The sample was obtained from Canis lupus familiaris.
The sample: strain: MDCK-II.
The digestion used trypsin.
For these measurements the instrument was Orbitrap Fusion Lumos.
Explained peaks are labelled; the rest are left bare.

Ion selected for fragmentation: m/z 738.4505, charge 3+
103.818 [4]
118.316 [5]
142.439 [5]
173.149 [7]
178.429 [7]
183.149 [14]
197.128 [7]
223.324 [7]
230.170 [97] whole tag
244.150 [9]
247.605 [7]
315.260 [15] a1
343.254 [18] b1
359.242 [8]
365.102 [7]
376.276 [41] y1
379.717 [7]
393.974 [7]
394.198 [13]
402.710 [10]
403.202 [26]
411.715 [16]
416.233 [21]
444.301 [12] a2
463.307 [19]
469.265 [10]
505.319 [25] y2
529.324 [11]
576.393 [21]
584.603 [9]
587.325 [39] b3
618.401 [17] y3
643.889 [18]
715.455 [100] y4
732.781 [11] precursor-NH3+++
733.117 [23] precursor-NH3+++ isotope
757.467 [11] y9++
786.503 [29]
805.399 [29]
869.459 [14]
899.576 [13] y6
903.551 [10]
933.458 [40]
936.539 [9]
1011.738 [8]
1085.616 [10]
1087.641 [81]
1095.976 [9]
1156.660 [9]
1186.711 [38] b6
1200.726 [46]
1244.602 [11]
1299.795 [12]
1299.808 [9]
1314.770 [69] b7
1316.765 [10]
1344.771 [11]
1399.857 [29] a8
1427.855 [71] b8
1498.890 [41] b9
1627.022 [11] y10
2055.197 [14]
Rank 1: (+229.16)-LEDLK(+229.16)EQLAPLEK(+229.16)
Confidence: 0.99
Modified residues: a TMT 6/10/11-plex tag on the N-terminus, a TMT 6/10/11-plex tag on K5 and a TMT 6/10/11-plex tag on K13
Elemental formula: C92[13C]12H176N19[15N]3O29
Theoretical neutral mass: 2212.3287 Da
Bond coverage: 10 of 12
Protein: Calcium uniporter protein (MCU, A0A8C0MXD8)
Order not fixed by the main ion series: E2-D3, K5-E6